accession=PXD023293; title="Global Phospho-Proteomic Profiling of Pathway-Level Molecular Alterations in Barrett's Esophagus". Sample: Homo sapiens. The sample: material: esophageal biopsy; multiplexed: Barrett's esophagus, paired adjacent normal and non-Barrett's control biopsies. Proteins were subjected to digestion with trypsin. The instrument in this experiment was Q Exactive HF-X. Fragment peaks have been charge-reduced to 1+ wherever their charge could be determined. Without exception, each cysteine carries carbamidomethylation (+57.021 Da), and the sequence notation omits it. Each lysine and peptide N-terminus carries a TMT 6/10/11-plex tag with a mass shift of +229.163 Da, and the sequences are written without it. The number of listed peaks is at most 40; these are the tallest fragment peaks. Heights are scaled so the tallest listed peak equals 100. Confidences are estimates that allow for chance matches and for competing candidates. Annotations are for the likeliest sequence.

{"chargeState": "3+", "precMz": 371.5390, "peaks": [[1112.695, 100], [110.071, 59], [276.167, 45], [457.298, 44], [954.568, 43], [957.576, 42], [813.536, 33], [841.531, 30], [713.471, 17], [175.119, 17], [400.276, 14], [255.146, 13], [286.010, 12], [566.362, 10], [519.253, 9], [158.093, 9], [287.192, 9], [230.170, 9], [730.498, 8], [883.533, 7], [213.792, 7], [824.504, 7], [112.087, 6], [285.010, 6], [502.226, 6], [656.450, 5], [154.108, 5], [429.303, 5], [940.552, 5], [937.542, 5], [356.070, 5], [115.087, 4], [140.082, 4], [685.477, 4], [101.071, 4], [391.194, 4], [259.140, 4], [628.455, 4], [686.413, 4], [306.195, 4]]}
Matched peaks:
- y(1), 175.119
- y(2), 276.167
- y(3), 391.194
- y(4), 519.253
- b(1), 287.192
- b(2), 400.276
- b(3), 457.298
- y(1)-NH3, 158.093
- y(2)-NH3, 259.140
- y(4)-NH3, 502.226
- a(3), 429.303
- Q immonium, 101.071
- H immonium, 110.071
- R-NH3 immonium, 112.087
- cleaved tag, 230.170
Proposed sequence: GLGHQDTR [firm, 99%]
PTMs: only the fixed ones | Molecular formula: C43[13C]4H78N15[15N]O15 | Precursor error: +1.3 ppm | Bond coverage: 7 of 7 | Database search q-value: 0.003 | Protein: Mitochondrial Rho GTPase 2 (RHOT2, Q8IXI1) | Organism: Homo sapiens | Precursor neutral mass: 1111.595 Da